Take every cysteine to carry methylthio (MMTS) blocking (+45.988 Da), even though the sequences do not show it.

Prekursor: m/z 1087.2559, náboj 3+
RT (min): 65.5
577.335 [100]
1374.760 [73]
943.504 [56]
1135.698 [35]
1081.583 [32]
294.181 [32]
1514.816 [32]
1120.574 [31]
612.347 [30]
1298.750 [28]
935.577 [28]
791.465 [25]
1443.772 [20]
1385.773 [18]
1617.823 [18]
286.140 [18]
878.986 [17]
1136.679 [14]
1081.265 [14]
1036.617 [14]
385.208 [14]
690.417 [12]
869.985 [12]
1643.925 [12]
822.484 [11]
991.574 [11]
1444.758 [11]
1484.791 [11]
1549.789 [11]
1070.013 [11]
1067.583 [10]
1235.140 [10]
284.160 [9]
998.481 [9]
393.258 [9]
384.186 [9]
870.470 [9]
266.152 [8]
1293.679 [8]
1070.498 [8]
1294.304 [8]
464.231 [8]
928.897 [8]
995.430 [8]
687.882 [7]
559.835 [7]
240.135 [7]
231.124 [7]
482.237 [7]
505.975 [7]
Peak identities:
y2 294.181
y5 577.335
y6 690.417
y7 791.465
y9 991.574
y13 1374.760
y13++ 687.882
y15 1617.823
b3 286.140
b4 385.208
b6 612.347
b8 822.484
b9 935.577
b10 1036.617
b11 1135.698
b12 1298.750
b13 1385.773
b14 1514.816
b16++ 878.986
b17++ 943.504
b23++ 1235.140
b11-NH3++ 559.835
b16-H2O++ 869.985
b16-NH3++ 870.470
precursor-H2O+++ 1081.265
precursor-NH3+++ 1081.583
internal PSV-H2O 266.152
internal PSV 284.160
internal PTGQ 384.186
Peptide: [Acetyl]-SVGVARPLITVYSEKNEPTGQTVTLPSVFK (very strong)
Modified residues: acetylation on the N-terminus; Molecular formula: C147H239N37O46; Calculated mass: 3258.7500 Da; Precursor error: -1.3 ppm; Explained intensity: 75%; Bond coverage: 18 of 29; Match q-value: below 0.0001; Protein match: 60S ribosomal protein L4-B-like (LOC103520095, A0A3Q0JK01); Precursor neutral mass: 3258.746 Da; Residues the ladder does not order: S1-G3, A5-R6, P7-L8, P18-Q21, T22-V23, P26-V28, F29-K30

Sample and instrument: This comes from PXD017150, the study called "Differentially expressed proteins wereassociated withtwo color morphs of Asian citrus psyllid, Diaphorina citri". The sample was taken from Diaphorina citri. The peptides result from digestion with trypsin. Source instrument: Q Exactive.